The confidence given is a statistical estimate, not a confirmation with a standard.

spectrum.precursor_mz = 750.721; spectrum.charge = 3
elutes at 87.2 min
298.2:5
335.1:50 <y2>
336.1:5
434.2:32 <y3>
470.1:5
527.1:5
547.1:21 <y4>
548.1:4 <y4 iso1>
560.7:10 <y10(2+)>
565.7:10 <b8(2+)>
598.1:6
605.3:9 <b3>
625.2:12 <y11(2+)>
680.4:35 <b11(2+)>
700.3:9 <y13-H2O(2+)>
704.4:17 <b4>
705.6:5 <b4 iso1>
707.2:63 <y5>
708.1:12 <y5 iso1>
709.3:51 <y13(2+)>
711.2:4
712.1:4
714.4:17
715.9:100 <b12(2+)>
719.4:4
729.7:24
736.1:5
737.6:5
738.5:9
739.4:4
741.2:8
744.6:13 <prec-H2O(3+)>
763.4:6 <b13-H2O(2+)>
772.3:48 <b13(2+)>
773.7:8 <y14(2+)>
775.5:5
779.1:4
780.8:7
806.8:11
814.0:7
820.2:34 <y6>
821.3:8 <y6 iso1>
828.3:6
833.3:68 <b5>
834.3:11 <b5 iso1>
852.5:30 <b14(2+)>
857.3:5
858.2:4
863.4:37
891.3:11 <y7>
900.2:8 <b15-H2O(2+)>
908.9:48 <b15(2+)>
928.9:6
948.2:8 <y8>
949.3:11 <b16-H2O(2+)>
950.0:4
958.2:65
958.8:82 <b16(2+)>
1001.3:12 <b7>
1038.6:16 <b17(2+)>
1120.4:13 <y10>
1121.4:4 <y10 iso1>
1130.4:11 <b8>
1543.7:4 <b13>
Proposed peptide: [TMT6plex]-YLVVEPAEGDGALC[Carbamidomethyl]LVC[Carbamidomethyl]R
Estimated confidence: 99%
Could also be: none
Calculated monoisotopic mass: 2249.1387 Da | Explained intensity: 77% | Neutral mass: 2249.141 Da | Order not fixed by the main ion series: Y1-V3, P6-A7, G9-D10

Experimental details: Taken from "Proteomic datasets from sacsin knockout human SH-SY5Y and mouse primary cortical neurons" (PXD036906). The sample was taken from Mus musculus. The digest was prepared with trypsin. For these spectra the fragmentation method was CID. Low-resolution MS/MS; allow 0.5 m/z on fragment masses.